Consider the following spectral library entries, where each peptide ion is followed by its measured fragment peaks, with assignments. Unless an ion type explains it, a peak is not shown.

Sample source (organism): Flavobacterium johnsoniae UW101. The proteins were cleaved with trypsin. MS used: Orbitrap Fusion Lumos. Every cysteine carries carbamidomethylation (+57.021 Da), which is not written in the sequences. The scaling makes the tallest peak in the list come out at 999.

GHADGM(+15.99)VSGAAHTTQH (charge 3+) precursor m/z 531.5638
"156.076","650"(y1) "167.092","345"(a2) "195.087","999"(b2)
"244.091","77"(ADG internal) "247.110","62"(M(+15.99)V internal) "248.113","75"(b3-H2O)
"266.123","274"(b3) "312.148","143"(y5 2+) "320.090","70"(DGM(+15.99) internal)
"338.660","59"(y6-H2O 2+) "381.151","101"(b4) "385.181","134"(y3)
"386.156","105"(b8 2+) "438.171","79"(b5) "455.210","78"(y9 2+)
"455.710","88"(y9 2+ M+1) "468.214","58"(y4-H2O) "486.228","221"(y4)
"510.232","113"(prec-CH4SO 3+) "512.560","70"(y15 3+) "521.206","141"(b6-CH4SO)
"585.206","285"(b6) "623.287","216"(y5) "667.805","110"(y14-CH4SO 2+)
"668.309","112"(y14-CH4SO 2+ M+1) "694.321","167"(y6) "699.805","107"(y14 2+)
"822.382","270"(y8) "891.408","72"(y9-H2O) "909.411","337"(y9)
"970.400","75"(b11) "1008.477","128"(y10)
Reliability: 0.99